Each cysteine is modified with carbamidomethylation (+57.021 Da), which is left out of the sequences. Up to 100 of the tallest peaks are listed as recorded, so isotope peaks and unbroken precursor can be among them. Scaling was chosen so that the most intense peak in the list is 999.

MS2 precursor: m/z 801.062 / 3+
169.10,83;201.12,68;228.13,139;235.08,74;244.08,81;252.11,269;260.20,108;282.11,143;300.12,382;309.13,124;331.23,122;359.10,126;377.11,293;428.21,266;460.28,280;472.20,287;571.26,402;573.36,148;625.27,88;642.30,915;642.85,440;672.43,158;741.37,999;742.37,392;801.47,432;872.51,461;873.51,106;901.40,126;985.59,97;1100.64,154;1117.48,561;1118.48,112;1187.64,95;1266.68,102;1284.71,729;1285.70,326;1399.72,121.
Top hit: NHGYVAVCTDPSDLAEVLEALK
Confidence: firm
PTMs: only the fixed ones
Monoisotopic mass: 2400.1631 Da
Backbone bonds with an ion: 17 of 21
Protein: Bifunctional purine biosynthesis protein PurH (purH, Q9ABY4)
Residues: 150-171
Species: Caulobacter vibrioides
Ion assignments: b2-NH3 = 235.08; b2 = 252.11; y2 = 260.20; DPS-H2O internal = 282.11; DPS internal = 300.12; b3 = 309.13; y3 = 331.23; CTD-H2O internal = 359.10; CTD internal = 377.11; y4 = 460.28; b4 = 472.20; b5 = 571.26; y5 = 573.36; b6-NH3 = 625.27; b6 = 642.30; y12++ = 642.85; y6 = 672.43; b7 = 741.37; b7 isotope = 742.37; y8 = 872.51; y8 isotope = 873.51; b8 = 901.40; y9 = 985.59; b10 = 1117.48; b10 isotope = 1118.48; y11 = 1187.64; y12-H2O = 1266.68; y12 = 1284.71; y12 isotope = 1285.70; y13 = 1399.72

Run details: Organism(s): Caulobacter vibrioides. Experimental condition: strain: NA1000 derivative; material: cells; extract: anti-FLAG co-immunoprecipitation after formaldehyde crosslinking. The digest was prepared with trypsin. MS instrument: Q Exactive Plus | fragmentation: HCD.